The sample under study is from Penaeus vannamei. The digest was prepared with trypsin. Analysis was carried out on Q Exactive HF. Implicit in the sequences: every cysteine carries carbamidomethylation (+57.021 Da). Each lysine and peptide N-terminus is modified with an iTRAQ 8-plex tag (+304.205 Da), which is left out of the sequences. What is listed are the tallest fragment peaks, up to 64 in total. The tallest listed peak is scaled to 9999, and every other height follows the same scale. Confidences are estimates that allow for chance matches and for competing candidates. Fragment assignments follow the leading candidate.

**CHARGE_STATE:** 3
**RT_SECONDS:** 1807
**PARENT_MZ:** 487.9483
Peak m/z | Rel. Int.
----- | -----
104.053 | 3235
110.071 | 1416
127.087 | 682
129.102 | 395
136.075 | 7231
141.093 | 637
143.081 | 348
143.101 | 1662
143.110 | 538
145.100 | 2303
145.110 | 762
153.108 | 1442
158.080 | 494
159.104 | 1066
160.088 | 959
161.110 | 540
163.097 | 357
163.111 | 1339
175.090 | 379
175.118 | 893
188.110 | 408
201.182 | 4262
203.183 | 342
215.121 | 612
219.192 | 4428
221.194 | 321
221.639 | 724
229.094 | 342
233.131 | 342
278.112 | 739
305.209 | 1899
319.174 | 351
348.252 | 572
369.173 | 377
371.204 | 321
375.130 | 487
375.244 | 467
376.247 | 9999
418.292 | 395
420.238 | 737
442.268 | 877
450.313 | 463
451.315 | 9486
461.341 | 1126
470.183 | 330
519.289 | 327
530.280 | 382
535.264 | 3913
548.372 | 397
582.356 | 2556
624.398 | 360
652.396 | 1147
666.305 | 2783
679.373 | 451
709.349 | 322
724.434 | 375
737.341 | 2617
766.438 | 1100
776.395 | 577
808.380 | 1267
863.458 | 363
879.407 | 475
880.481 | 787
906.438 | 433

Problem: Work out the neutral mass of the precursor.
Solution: The m/z less the proton mass (1.00728), all multiplied by 3, is 1460.823 Da.

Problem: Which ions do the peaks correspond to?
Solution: 104.053 [immonium M], 136.075 [immonium Y], 229.094 [int NN], 278.112 [int YN], 305.209 [tag ion], 348.252 [a1], 376.247 [b1], 451.315 [y1], 461.341 [a2], 582.356 [y2], 624.398 [a3], 652.396 [b3], 679.373 [y3-NH3], 766.438 [b4], 863.458 [b5-NH3], 880.481 [b5]

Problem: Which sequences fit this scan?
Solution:
- AIYNNMK (prob. 95%)

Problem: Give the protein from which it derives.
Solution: Calcium-transporting ATPase (U5HSJ7), residues 752 to 758 (other genes whose proteins hold it: 4).